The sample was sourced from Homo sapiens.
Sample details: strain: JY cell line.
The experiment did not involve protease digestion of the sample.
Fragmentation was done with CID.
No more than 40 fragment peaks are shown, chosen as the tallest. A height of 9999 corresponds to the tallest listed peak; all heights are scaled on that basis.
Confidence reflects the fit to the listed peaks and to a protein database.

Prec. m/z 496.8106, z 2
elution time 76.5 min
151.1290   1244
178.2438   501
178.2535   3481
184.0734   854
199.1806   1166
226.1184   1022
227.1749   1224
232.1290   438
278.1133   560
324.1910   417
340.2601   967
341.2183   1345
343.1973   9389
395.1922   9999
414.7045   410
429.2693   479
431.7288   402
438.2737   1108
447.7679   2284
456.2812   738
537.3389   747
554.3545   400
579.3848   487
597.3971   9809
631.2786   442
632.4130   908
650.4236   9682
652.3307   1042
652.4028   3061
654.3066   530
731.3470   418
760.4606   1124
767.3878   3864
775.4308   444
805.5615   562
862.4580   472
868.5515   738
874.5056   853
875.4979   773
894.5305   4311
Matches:
1) QVIPVLPQV (near certain)
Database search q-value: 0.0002; Residues whose order the peaks leave open: Q1-I3, P7-V9
Assignments: y3 343.1973; y4 456.2812; y6 652.4028; b3 341.2183; b4 438.2737; b5 537.3389; b6 650.4236; b3-NH3 324.1910; b6-H2O 632.4130